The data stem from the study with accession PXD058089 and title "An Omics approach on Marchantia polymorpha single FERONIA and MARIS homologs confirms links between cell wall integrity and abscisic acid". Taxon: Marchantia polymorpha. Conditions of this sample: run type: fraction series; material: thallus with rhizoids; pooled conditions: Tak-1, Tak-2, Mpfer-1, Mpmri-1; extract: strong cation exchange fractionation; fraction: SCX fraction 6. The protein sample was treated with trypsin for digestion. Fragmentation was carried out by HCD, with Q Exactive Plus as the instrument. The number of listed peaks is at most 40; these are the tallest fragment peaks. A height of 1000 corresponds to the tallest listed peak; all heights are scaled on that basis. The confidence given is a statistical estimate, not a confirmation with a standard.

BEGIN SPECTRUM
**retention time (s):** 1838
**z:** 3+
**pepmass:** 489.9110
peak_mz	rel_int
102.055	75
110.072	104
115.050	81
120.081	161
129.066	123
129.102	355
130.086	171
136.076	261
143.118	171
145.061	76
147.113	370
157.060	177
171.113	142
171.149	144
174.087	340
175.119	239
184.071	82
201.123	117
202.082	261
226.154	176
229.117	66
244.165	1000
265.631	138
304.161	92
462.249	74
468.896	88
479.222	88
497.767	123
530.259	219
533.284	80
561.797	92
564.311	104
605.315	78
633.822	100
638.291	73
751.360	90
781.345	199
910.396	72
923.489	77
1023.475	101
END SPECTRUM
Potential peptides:
1) NSGSGAAGSHDVAIPK, 99%
Mods: none; Elemental formula: C60H98N20O23; Monoisotopic mass: 1466.7114 Da; Share of listed intensity explained: 61%; Bond coverage: 8 of 15; Measured neutral mass: 1466.711 Da
Matched peaks: y1 147.11; y2 244.17; y9 923.49; y9^2+ 462.25; y10^2+ 497.77; y11^2+ 533.28; y12^2+ 561.80; y13^2+ 605.32; y14^2+ 633.82; b2 202.08; y1-H2O 129.10; y1-NH3 130.09; y2-H2O 226.15; b2-H2O 184.07; a2 174.09; internal GA 129.07; internal VA-CO 143.12; internal SG 145.06; internal VA 171.11; H immonium 110.07